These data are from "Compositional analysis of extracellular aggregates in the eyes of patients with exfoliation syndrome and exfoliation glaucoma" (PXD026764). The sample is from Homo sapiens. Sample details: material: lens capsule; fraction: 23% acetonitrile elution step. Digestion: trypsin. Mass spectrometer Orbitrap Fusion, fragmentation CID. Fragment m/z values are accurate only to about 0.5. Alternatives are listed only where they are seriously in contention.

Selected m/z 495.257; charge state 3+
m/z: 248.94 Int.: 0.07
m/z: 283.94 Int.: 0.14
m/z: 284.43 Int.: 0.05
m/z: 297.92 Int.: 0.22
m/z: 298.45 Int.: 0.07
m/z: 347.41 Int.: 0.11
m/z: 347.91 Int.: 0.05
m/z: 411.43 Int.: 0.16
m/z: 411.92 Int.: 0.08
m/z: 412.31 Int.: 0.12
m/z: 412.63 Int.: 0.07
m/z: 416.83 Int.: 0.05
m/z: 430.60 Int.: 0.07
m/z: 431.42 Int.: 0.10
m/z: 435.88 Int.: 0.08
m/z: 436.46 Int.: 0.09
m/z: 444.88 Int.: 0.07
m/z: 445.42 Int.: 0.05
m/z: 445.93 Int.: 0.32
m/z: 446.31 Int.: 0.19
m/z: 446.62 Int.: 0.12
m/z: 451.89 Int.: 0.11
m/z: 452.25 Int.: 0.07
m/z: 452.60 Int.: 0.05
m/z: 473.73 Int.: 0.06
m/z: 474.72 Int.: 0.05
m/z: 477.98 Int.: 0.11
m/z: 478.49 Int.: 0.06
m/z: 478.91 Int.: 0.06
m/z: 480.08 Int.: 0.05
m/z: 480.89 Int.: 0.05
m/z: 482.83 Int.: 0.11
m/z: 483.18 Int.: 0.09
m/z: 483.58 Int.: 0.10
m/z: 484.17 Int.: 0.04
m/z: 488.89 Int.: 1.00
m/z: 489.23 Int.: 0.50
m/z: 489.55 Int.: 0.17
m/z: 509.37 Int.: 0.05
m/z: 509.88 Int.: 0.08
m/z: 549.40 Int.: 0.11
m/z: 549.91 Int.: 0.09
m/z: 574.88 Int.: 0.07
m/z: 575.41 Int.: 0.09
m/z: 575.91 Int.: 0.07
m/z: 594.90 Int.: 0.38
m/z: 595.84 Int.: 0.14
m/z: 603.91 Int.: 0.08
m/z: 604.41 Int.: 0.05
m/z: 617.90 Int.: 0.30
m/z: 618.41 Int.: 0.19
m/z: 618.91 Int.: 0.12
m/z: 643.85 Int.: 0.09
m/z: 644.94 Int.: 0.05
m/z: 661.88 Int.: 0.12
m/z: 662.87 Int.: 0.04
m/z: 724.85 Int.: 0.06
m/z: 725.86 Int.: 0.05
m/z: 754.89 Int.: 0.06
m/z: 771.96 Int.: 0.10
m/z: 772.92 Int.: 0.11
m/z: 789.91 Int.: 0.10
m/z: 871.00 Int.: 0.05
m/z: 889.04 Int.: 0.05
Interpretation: (tmt)-MPHVQYIHTE (prob. 0.80)
Observed mass: 1482.749 Da
Annotation: y2 248.94, b3++ 297.92, b4++ 347.41, b5++ 411.43, y7++ 444.88, b9+++ 445.93, precursor-H2O+++ 488.89, b7++ 549.40, b3 594.90, b3 isotope 595.84, b8++ 617.90, y5 661.88, y5 isotope 662.87, y6 789.91, y7 889.04